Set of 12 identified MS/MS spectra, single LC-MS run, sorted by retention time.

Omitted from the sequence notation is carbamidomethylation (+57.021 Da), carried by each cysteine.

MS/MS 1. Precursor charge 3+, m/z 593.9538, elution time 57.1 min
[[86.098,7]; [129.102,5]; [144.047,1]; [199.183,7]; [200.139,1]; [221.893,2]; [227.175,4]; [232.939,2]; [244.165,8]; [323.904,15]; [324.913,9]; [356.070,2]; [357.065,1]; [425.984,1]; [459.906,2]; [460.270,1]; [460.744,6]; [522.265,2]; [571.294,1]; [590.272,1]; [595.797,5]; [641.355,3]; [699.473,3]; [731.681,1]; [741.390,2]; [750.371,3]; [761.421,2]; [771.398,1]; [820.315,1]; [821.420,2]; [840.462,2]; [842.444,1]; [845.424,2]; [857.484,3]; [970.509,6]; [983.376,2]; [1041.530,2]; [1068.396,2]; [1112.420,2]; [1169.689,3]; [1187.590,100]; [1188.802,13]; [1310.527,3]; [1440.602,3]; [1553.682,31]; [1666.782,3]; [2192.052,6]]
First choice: LLLEAKEYDDACDPK
Estimated confidence: confident, 99%
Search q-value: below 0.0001
Measured neutral mass: 1778.840 Da
Assignments: imm(L/I) at 86.098; y1-H2O at 129.102; a2 at 199.183; b2 at 227.175; y2 at 244.165; b10²⁺ at 595.797; y7 at 820.315; y8 at 983.376; y9 at 1112.420; y12 at 1440.602; y13 at 1553.682; y14 at 1666.782

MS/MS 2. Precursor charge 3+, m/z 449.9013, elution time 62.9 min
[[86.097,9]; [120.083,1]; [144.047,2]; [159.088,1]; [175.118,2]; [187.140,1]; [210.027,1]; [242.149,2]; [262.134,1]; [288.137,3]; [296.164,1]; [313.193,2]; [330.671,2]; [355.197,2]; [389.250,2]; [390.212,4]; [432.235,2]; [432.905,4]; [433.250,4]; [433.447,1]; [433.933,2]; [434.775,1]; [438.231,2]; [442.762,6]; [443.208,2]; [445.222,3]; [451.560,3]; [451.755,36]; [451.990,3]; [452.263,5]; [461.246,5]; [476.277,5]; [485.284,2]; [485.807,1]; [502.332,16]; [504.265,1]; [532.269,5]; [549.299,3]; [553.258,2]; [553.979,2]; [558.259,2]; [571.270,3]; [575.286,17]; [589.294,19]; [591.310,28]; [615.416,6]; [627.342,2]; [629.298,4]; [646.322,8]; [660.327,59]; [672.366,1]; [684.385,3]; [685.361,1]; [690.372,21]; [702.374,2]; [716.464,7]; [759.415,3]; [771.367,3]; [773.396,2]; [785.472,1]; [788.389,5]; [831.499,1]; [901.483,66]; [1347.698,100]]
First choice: TSLAESIANATNR
Estimated confidence: confident, 99%
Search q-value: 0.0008
Measured neutral mass: 1346.682 Da
Assignments: imm(L/I) at 86.097; y1 at 175.118; b4-H2O at 355.197; y3 at 390.212; y4 at 461.246; y5-NH3 at 558.259; b6-H2O at 571.270; y5 at 575.286; b6 at 589.294; y6-NH3 at 629.298; y6 at 646.322; b7 at 702.374; y7 at 759.415; b8 at 773.396

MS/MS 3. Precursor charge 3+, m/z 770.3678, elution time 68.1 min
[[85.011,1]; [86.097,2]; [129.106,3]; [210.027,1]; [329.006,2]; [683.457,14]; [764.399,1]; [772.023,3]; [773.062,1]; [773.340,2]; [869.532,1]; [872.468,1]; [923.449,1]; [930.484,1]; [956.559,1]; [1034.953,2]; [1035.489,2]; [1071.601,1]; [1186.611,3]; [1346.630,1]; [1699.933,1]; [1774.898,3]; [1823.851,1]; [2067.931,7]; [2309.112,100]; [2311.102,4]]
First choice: IKEDSFGWCDDSGEPIGLKR
Estimated confidence: probable, 90%
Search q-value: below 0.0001
Measured neutral mass: 2308.082 Da
Assignments: imm(L/I) at 86.097; y6 at 683.457; y8 at 869.532; y9 at 956.559; y10 at 1071.601; y11 at 1186.611; y12 at 1346.630; y16 at 1823.851; y18 at 2067.931; prec at 2309.112

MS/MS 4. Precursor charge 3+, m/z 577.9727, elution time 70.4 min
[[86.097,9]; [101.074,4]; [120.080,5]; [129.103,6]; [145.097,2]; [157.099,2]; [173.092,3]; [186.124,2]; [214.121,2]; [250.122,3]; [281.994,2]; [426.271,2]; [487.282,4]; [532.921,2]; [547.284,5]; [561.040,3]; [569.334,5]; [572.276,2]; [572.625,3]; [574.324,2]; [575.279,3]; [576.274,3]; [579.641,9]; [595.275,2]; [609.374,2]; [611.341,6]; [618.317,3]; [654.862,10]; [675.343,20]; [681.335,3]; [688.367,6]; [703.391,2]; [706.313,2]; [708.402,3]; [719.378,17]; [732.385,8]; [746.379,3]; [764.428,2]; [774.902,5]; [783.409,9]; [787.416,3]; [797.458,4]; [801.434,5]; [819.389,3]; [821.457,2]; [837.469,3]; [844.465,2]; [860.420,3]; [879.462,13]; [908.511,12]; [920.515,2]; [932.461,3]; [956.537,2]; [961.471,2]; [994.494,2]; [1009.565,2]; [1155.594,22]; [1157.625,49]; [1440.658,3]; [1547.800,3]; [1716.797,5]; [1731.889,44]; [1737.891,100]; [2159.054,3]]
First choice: NVIVIMTTNAGAETAAR
Estimated confidence: probable, 90%
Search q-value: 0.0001
Measured neutral mass: 1730.896 Da
Assignments: imm(L/I) at 86.097; a2 at 186.124; b2 at 214.121; b4 at 426.271; y5 at 547.284; y6 at 618.317; y7 at 675.343; y8 at 746.379; y9 at 860.420; y10 at 961.471

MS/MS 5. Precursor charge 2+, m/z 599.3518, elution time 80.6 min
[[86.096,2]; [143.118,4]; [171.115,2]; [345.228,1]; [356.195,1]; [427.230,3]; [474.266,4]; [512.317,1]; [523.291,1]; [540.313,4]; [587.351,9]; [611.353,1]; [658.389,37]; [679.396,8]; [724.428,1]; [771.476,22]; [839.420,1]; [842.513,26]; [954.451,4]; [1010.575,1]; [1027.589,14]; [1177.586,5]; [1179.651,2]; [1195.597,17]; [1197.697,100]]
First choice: GIGQAIALELGR
Estimated confidence: confident, 99%
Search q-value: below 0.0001
Measured neutral mass: 1196.689 Da
Assignments: imm(L/I) at 86.096; a2 at 143.118; b2 at 171.115; y3 at 345.228; b4 at 356.195; b5 at 427.230; y4 at 474.266; a6 at 512.317; b6-NH3 at 523.291; b6 at 540.313; y5 at 587.351; b7 at 611.353; y6 at 658.389; b8 at 724.428; y7 at 771.476; y8 at 842.513; y10-NH3 at 1010.575; y10 at 1027.589; prec at 1197.697

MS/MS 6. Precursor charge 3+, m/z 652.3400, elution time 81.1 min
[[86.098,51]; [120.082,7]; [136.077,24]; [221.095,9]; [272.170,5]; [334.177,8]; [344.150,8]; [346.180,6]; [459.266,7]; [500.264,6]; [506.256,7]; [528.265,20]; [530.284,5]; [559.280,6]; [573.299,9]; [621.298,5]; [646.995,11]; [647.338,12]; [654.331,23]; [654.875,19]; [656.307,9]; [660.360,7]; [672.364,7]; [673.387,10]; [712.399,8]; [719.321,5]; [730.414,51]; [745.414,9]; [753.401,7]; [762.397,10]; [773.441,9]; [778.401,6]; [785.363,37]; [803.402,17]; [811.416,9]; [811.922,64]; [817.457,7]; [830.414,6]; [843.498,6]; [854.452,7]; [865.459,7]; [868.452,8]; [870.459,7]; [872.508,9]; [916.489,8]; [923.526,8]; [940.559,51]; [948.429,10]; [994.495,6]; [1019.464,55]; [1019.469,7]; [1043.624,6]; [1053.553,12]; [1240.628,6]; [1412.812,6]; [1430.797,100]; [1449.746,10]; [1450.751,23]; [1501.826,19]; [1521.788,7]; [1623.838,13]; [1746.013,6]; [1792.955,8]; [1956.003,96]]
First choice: YGITAPIDAHLMVSPVDR
Estimated confidence: probable, 90%
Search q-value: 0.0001
Measured neutral mass: 1953.998 Da
Assignments: imm(L/I) at 86.098; imm(Y) at 136.077; b2 at 221.095; b3 at 334.177; b5 at 506.256; y5 at 573.299; y6 at 672.364; y7 at 803.402; y15²⁺ at 811.416; y8 at 916.489; y9 at 1053.553; y13 at 1449.746

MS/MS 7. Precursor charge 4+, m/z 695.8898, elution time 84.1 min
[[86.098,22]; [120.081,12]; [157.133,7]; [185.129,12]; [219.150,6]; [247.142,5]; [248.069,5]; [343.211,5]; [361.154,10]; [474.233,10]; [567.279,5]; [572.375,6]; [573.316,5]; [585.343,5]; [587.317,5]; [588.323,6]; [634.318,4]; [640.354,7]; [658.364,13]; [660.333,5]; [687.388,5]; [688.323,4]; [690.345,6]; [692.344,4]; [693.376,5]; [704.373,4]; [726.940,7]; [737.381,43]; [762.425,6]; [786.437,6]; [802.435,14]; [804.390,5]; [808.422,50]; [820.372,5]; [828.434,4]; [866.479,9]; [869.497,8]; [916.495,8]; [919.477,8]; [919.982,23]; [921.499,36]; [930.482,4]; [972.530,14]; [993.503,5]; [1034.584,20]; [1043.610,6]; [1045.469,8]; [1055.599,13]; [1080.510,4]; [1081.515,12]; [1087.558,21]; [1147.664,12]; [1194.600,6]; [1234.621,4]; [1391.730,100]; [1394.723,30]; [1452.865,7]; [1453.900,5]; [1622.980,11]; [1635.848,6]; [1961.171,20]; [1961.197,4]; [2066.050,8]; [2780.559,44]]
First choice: LAASMTMNPQLVAPIAKGDVIGKVEVK
Estimated confidence: probable, 90%
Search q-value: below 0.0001
Measured neutral mass: 2779.530 Da
Assignments: imm(L/I) at 86.098; a2 at 157.133; b2 at 185.129; b5 at 474.233; b7-H2O at 688.323; y14²⁺ at 726.940; b8 at 820.372; y10 at 1043.610; b10 at 1045.469; y14 at 1452.865; y16 at 1622.980; y19 at 1961.171

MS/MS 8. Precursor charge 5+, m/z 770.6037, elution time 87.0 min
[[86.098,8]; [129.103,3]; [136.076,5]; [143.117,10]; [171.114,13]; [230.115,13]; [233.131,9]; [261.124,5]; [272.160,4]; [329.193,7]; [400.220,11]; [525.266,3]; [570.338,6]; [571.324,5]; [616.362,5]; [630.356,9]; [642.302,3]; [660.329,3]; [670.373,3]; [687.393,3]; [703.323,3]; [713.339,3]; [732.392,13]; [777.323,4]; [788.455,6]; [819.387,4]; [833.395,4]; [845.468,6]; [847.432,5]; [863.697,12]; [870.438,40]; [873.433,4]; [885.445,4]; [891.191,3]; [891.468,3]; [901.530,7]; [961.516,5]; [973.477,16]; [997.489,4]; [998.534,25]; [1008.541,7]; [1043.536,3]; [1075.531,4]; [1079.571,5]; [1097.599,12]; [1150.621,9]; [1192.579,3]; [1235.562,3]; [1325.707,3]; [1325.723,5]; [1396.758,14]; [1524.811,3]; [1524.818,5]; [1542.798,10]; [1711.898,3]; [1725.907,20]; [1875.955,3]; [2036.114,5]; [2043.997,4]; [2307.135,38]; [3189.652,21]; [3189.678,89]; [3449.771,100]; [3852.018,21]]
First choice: AVTQPYPGAFCAVGEHKLIVWQAEVVKGNEGLAPGR
Estimated confidence: probable, 90%
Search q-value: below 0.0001
Measured neutral mass: 3847.982 Da
Assignments: imm(L/I) at 86.098; imm(Y) at 136.076; a2 at 143.117; b2 at 171.114; int(TQ) at 230.115; int(PY) at 261.124; b3 at 272.160; y3 at 329.193; b4 at 400.220; y6 at 570.338; b6 at 660.329; y16-NH3²⁺ at 847.432; y9 at 870.438; b9 at 885.445; y10 at 998.534; y11 at 1097.599; y13 at 1325.723; y14 at 1396.758; y15 at 1524.811; y19 at 2036.114; b21-H2O at 2307.135; y30 at 3189.652; b32 at 3449.771
Further peaks fit a co-eluting peptide: GDKGM(ox)NASPEGVAAYLTENAGKL, charge 3, m/z 770.37; its peaks: y7 at 732.392; b8 at 777.323; y8 at 845.468; y9 at 1008.541; y10 at 1079.571

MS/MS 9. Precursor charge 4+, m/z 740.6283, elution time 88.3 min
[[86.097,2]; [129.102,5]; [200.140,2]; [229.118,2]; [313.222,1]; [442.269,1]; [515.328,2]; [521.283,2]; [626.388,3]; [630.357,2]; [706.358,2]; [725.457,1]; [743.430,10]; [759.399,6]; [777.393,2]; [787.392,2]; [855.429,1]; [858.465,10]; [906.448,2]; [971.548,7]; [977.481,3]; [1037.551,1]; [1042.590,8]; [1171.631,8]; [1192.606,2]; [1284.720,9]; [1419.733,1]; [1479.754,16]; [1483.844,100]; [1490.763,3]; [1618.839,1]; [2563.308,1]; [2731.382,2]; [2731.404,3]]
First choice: IDPAPFKADLDSAQANLSKAEANAFQAR
Estimated confidence: probable, 90%
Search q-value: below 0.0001
Measured neutral mass: 2958.484 Da
Assignments: imm(L/I) at 86.097; b2 at 229.118; y4 at 521.283; y6 at 706.358; y7 at 777.393; y8 at 906.448; y9 at 977.481; y11 at 1192.606; y13 at 1419.733; y14 at 1490.763; y15 at 1618.839; y24 at 2563.308; y26 at 2731.382

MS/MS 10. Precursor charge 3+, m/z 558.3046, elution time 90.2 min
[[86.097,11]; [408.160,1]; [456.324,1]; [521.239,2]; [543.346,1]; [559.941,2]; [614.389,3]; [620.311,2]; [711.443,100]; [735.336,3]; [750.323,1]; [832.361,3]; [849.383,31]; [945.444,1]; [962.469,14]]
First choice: MFELVDNIPASPVIK
Estimated confidence: confident, 99%
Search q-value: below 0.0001
Measured neutral mass: 1671.892 Da
Assignments: imm(L/I) at 86.097; b3 at 408.160; y4 at 456.324; b4 at 521.239; y5 at 543.346; y6 at 614.389; b5 at 620.311; y7 at 711.443; b6 at 735.336; b7-NH3 at 832.361; b7 at 849.383; b8-NH3 at 945.444; b8 at 962.469

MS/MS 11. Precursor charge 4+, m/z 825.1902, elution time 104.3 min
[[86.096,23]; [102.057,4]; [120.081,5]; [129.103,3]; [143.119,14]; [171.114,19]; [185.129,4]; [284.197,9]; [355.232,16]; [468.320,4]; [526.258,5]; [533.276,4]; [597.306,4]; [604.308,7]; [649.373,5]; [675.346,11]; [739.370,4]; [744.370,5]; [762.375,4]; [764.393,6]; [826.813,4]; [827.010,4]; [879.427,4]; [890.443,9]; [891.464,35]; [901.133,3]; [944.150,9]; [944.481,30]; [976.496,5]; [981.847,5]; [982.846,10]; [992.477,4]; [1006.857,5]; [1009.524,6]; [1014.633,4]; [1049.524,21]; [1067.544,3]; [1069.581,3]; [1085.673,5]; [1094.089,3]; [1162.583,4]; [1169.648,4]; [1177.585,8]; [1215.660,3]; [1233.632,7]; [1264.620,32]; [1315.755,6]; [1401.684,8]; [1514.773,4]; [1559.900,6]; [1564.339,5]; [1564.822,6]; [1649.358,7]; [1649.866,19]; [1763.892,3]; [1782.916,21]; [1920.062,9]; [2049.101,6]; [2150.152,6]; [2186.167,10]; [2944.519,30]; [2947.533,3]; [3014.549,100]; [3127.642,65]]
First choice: AVIALEDADTIYKIPGILHSQGLDDFVVER
Estimated confidence: confident, 99%
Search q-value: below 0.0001
Measured neutral mass: 3296.732 Da
Assignments: imm(L/I) at 86.096; imm(F) at 120.081; a2 at 143.119; b2 at 171.114; int(IA) at 185.129; b3 at 284.197; b4 at 355.232; b5 at 468.320; y5 at 649.373; y6 at 764.393; y7 at 879.427; y16²⁺ at 891.464; y24³⁺ at 901.133; y25³⁺ at 944.150; y26³⁺ at 981.847; y9 at 1049.524; y10 at 1177.585; y11 at 1264.620; y12 at 1401.684; y13 at 1514.773; y28²⁺ at 1564.339; y16-H2O at 1763.892; y19 at 2186.167; y27 at 3014.549; y28 at 3127.642

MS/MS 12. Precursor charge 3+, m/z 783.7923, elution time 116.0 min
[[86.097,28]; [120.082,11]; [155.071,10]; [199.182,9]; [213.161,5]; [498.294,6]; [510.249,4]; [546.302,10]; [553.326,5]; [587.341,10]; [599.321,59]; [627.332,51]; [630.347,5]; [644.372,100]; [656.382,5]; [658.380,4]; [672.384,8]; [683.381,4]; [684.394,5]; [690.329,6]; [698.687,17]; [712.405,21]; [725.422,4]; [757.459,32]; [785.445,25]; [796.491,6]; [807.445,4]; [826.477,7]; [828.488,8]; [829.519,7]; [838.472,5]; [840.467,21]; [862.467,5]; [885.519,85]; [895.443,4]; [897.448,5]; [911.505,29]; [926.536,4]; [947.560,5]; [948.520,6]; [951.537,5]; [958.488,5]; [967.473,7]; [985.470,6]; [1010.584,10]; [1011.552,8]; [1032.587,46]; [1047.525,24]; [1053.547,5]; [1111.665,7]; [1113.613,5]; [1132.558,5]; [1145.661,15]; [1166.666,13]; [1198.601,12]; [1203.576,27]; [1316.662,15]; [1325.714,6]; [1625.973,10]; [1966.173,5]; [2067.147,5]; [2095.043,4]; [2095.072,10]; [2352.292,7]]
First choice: IISAPFAILGSIGVVAQLPNVNR
Estimated confidence: probable, 90%
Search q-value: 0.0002
Measured neutral mass: 2348.355 Da
Assignments: imm(L/I) at 86.097; imm(F) at 120.082; a2 at 199.182; y5 at 599.321; y6 at 712.405; y7 at 840.467; y8 at 911.505; y9 at 1010.584; y11 at 1166.666
Further peaks fit a co-eluting peptide: PSITVEPCTFALFGALGDLALR, charge 3, m/z 783.41; its peaks: b5 at 498.294; b6 at 627.332; y6 at 644.372; y7 at 757.459; y8 at 828.488; y9 at 885.519; b9 at 985.470; y10 at 1032.587; y11 at 1145.661; b11 at 1203.576; b12 at 1316.662

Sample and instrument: Species of origin: Pseudomonas fluorescens. Cultures grown 24 h in BHI broth, pelleted; whole-cell lysates urea-denatured, cysteines alkylated with iodoacetamide, trypsin digested; nanoLC-MS/MS on TripleTOF 6600 with information-dependent acquisition, ProteinPilot search against UniProt P. fluorescens. The sample: material: cells; medium: BHI broth; time: 24 h growth; extract: whole-cell lysate, tryptic digest. The digestion used trypsin. The instrument was TripleTOF 6600.